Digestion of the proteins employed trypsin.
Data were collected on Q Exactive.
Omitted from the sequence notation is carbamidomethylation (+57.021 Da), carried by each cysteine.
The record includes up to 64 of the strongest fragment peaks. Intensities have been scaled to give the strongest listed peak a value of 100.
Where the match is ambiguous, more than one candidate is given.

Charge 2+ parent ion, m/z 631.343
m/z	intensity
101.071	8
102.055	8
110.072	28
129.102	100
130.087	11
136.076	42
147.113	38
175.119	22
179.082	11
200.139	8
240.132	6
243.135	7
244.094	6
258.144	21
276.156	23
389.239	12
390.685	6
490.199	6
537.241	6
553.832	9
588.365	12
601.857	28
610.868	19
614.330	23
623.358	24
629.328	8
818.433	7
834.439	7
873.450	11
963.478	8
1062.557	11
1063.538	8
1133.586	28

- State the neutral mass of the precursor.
  The value is 1260.671 Da, the product of (m/z − 1.00728) and 2.

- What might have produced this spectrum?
  KAVENSPFLEK, confident

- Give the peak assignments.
  102.055: imm E | 129.102: y(1)-18 | 130.087: y(1)-17 | 147.113: y(1) | 200.139: b(2) | 258.144: y(2)-18 | 276.156: y(2) | 389.239: y(3) | 629.328: b(6) | 834.439: y(7) | 873.450: b(8) | 963.478: y(8) | 1062.557: y(9) | 1133.586: y(10)

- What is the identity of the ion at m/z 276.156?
  m/z 276.156 is due to y(2), that is, the last 2 residues (EK), charge 1+.